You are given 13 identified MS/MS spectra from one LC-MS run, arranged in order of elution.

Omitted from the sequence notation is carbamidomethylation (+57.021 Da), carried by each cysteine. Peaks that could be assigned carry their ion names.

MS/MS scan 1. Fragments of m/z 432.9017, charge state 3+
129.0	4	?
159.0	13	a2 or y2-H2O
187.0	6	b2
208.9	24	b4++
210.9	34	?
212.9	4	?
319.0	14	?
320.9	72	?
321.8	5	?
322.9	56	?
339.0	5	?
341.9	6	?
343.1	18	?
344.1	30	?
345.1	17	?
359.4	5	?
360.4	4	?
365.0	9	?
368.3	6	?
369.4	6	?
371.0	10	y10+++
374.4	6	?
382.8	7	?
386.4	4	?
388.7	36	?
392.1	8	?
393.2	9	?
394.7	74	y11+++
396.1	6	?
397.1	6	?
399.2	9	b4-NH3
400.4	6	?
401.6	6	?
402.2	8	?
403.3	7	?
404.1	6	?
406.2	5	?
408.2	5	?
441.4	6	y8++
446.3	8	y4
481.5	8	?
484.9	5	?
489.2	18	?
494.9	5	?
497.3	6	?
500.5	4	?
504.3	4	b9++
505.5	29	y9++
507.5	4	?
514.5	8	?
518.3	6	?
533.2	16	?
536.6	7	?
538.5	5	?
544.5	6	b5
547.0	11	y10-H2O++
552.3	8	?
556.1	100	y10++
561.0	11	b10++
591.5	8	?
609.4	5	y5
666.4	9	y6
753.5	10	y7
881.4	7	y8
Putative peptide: DATKKSGYRLTG (99%)

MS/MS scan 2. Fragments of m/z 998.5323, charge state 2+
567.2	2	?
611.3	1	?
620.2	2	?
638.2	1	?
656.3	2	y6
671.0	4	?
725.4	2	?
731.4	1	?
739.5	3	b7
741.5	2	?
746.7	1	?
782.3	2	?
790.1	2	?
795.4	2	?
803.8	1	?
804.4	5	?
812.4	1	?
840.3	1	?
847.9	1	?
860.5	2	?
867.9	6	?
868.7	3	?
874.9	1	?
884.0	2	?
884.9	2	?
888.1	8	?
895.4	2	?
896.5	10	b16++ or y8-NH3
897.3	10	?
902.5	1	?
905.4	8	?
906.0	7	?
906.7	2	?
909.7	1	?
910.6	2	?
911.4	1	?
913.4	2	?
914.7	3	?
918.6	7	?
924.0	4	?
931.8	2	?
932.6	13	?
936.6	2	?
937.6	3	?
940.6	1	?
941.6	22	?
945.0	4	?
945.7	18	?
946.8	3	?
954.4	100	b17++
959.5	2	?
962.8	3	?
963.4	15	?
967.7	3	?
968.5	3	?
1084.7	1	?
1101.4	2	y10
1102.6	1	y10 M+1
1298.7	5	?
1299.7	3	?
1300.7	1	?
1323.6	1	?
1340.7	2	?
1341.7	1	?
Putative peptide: DLVVALQRTSTRHEKGDA (99%)

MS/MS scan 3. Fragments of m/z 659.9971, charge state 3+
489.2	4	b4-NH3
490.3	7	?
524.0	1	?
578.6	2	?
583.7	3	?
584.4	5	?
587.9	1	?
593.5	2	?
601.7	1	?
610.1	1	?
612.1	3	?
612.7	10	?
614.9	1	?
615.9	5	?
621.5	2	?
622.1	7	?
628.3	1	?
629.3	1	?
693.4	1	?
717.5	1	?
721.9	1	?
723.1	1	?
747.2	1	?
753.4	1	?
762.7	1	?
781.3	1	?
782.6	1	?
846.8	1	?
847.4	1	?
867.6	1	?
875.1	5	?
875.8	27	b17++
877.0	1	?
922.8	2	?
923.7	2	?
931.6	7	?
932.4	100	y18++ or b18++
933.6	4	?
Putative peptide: DKFDKDAKVGSATAEEGIP (90%)

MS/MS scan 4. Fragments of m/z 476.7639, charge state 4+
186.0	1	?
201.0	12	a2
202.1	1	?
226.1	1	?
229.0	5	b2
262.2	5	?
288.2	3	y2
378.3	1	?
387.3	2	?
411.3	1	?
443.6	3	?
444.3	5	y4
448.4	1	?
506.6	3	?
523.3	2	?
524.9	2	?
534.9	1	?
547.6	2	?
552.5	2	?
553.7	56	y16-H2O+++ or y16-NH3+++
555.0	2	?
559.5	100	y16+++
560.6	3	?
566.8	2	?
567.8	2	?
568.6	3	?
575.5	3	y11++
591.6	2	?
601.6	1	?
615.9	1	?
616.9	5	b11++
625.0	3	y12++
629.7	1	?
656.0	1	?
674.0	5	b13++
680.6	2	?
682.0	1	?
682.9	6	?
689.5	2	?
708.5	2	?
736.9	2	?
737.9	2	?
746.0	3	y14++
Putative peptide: DIGKIEVYRSAGGNGVRL (99%)

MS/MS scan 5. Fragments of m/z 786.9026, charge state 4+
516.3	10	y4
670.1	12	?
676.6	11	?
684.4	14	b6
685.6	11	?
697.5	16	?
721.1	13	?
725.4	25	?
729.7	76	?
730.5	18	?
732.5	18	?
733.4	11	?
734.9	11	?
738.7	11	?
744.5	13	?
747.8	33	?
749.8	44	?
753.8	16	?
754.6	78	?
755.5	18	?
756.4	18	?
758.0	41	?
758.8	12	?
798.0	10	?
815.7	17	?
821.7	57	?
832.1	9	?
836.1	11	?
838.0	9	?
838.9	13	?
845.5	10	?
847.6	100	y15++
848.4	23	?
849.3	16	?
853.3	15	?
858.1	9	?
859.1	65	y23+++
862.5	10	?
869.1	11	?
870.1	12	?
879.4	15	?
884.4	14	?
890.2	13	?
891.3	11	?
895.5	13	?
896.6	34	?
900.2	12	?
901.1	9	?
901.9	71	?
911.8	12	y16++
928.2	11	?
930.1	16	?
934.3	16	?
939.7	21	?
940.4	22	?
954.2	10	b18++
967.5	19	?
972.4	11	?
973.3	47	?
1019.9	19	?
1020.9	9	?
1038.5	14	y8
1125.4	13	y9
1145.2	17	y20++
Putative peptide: DIVDKIATSYGCKPVAGMLSHQQEREVI (99%)

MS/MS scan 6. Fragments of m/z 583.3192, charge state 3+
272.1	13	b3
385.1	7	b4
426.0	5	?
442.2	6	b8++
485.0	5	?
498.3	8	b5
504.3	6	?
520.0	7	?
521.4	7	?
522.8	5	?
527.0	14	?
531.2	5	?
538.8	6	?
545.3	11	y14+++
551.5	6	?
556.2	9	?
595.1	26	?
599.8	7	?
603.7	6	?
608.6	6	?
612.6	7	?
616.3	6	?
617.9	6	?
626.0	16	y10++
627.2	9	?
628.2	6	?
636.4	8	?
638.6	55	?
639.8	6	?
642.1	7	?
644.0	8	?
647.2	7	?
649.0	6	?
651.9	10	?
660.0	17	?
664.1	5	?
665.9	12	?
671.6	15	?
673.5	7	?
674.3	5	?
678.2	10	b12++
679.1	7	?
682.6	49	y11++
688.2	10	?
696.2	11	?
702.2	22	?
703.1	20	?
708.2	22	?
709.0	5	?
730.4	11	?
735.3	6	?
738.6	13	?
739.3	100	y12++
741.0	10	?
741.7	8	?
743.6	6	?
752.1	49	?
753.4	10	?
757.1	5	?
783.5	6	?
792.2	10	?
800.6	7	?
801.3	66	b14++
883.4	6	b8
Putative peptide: DGVILEKQITKEFVE (99%)

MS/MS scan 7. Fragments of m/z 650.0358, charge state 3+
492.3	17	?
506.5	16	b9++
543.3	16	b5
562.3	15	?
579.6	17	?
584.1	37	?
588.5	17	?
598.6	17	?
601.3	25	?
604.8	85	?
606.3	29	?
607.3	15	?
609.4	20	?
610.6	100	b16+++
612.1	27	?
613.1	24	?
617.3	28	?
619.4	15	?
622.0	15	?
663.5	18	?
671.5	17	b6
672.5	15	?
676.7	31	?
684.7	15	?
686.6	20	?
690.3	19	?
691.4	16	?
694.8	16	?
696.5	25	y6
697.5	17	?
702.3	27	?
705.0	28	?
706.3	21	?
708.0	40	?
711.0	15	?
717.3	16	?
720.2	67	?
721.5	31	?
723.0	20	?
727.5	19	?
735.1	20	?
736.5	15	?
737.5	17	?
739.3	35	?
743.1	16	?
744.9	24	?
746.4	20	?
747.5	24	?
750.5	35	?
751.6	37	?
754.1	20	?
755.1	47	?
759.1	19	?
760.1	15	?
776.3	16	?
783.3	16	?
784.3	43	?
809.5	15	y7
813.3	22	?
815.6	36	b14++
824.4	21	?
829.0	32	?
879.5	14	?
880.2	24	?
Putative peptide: DGRTLKQVIQLTFEKAT (90%)

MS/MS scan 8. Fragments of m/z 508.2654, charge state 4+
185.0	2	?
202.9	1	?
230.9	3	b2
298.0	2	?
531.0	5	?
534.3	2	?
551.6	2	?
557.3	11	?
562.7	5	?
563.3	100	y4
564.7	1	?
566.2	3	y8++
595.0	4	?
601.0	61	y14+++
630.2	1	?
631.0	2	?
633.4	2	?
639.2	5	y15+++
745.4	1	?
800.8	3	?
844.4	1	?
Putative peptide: DDIPTTKEAFWYRKLF (90%)

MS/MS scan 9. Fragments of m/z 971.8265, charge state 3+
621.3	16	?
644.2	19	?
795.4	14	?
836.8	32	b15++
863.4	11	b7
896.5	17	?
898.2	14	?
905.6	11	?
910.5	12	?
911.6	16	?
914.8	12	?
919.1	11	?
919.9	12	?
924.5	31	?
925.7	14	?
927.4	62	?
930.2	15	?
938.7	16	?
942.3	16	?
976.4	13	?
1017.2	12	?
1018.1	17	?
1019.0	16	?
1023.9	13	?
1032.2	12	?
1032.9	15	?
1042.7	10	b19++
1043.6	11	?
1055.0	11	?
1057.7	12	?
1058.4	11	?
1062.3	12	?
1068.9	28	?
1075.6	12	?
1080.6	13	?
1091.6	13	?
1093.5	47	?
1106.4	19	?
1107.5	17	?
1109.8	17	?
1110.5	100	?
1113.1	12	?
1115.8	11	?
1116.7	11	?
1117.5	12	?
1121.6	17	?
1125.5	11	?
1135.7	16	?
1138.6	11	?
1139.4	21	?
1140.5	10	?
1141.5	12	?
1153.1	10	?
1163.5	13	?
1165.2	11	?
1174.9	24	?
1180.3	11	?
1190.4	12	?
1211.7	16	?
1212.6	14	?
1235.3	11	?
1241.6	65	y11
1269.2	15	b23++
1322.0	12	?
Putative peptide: DHNYAVYGPETVLNVPENAQLLVTEK (90%)

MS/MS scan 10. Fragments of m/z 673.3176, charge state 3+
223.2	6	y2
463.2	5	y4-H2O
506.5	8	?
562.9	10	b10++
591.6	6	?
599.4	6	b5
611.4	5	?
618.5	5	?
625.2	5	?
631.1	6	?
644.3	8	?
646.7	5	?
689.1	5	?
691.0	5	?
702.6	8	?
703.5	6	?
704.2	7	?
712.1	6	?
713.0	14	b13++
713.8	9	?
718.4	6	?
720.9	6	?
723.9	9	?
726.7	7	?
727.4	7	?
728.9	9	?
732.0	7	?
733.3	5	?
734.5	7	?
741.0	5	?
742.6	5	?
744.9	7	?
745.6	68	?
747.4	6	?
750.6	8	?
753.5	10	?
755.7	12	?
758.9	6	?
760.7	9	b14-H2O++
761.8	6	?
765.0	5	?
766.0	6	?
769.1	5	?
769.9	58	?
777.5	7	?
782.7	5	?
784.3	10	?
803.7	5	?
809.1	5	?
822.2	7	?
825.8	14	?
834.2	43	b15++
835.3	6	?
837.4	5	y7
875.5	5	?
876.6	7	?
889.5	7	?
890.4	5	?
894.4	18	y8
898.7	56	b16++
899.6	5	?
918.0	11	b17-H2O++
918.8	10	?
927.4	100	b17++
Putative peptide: DDVRLPEGELGNEIEEGF (99%)

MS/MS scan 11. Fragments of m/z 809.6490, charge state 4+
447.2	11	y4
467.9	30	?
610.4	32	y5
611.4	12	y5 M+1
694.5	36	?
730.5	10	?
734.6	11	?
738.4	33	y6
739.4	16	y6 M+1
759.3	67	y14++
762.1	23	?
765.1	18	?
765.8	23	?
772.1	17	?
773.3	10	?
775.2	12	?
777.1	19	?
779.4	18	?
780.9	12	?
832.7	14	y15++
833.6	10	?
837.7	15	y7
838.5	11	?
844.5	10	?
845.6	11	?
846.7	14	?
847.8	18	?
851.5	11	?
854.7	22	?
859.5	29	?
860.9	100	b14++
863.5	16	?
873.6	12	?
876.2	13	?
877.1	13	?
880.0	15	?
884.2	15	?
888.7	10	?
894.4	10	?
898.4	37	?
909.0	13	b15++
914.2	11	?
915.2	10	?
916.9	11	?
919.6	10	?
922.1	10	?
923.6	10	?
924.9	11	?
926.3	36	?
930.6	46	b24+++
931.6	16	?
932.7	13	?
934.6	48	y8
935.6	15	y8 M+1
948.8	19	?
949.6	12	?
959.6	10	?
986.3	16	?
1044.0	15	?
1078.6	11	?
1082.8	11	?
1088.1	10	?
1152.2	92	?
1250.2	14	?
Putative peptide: DKYHITGFPTLIWFPPDGSEPVQYSNAR (90%)

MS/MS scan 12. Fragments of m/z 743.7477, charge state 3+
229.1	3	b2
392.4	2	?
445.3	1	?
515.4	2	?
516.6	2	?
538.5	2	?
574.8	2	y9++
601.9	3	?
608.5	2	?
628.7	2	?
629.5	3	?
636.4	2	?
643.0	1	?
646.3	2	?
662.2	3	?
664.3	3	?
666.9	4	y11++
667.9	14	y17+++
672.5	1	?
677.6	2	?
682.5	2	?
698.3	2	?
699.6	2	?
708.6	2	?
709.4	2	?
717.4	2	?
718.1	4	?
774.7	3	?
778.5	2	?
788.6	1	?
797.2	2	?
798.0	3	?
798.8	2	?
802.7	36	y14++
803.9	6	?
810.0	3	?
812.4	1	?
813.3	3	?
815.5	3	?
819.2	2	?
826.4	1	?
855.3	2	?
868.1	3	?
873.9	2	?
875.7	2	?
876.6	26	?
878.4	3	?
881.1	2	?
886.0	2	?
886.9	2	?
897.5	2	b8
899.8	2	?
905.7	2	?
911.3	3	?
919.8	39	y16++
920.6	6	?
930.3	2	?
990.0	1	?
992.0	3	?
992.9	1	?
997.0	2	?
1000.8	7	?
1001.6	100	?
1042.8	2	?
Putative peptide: DIYSFGLTALSQLIKRYQI (90%)

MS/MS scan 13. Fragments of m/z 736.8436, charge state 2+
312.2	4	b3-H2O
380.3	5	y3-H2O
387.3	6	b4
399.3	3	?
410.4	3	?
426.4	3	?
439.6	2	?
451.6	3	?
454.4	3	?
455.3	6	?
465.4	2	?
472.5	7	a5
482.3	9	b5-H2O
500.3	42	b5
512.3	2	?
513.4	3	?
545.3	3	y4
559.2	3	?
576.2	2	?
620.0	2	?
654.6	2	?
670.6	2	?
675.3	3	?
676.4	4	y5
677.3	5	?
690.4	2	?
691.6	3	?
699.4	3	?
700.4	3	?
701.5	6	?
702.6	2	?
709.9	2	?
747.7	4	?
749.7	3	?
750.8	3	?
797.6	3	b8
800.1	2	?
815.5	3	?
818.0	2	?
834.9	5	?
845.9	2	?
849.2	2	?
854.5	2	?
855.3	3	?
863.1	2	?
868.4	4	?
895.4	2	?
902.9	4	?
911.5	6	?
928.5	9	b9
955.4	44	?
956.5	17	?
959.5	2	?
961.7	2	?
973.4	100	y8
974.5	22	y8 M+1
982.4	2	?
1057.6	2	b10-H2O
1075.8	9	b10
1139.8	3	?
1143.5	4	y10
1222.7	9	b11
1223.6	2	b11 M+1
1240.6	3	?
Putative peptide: DTLGLPEAMFFMT (99%)

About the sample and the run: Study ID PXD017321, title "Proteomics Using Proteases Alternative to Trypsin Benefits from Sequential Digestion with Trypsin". Sampled organism(s): Schizosaccharomyces pombe OY26. Conditions of this sample: strain: oy26; material: whole cell lysate; extract: in-gel digest with AspN. Protein cleavage by Asp-N. Mass spectrometer: LTQ Orbitrap Elite. Fragmentation method: CID. The fragment scans are low resolution (about ±0.5 m/z).